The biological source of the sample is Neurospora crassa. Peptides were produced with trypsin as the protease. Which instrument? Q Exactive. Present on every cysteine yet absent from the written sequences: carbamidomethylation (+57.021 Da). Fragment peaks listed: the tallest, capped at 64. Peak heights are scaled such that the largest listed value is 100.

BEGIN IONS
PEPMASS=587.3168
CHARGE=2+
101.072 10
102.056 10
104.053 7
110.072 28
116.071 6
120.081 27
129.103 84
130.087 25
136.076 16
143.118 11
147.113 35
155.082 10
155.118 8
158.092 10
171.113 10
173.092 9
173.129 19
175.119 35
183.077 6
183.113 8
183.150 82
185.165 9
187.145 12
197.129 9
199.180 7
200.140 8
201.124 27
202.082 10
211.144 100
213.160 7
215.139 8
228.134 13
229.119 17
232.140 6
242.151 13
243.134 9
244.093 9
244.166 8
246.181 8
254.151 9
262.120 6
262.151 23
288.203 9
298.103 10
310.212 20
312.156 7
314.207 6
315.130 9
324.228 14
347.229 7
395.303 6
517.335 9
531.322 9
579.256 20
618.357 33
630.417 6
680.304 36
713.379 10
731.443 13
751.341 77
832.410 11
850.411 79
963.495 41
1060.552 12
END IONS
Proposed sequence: IPLVATGMESR, high
Molecular formula: C50H88N14O16S | Mass error: -2.8 ppm | Share of listed intensity explained: 51% | Bond coverage: 8 of 10 | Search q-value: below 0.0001 | Taxon: Neurospora crassa | Observed mass: 1172.619 Da | Order taken from the database: G7-E9
Fragment assignments: imm(E) at 102.06; imm(M) at 104.05; internal-VA-CO at 143.12; internal-AT-H2O at 155.08; y1-NH3 at 158.09; internal-VA at 171.11; internal-AT at 173.09; y1 at 175.12; a2 at 183.15; internal-LV-CO at 185.17; b2 at 211.14; internal-LV at 213.16; y2 at 262.15; internal-PLV at 310.21; b3 at 324.23; y5 at 579.26; y6 at 680.30; y7 at 751.34; y8 at 850.41; y9 at 963.50; y10 at 1060.55